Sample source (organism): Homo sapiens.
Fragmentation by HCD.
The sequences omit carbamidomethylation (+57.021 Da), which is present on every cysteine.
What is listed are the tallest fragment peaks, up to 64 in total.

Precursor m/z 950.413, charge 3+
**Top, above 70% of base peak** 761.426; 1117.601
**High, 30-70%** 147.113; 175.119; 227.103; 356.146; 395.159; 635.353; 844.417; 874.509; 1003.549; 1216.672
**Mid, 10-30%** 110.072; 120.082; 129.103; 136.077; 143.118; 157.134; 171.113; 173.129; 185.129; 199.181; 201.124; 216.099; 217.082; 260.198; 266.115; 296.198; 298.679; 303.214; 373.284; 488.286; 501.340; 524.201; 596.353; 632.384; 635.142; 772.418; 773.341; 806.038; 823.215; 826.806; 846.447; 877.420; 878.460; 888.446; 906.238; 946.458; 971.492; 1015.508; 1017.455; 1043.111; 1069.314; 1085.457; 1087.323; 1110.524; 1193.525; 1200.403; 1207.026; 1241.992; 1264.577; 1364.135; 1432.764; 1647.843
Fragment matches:
129.103	y1-H2O
136.077	imm Y
147.113	y1
260.198	y2
373.284	y3
501.340	y4
632.384	y5
761.426	y6
874.509	y7
1003.549	y8
1117.601	y9
1216.672	y10
1647.843	y14
Likeliest peptide: GCECEMGTYLSESQVNEIEMQLLK via the M+1 peak 0.50 / GCECEMGTYLSESQ(deam)VNEIEMQLLK 0.40
The 1 Da shift has two readings: isotope or deamidation.
Protein: Uncharacterized protein CXorf38 (CXorf38, Q8TB03)
Location: 225-248
Protein's organism: Homo sapiens
Neutral mass: 2848.217 Da (M+1 peak)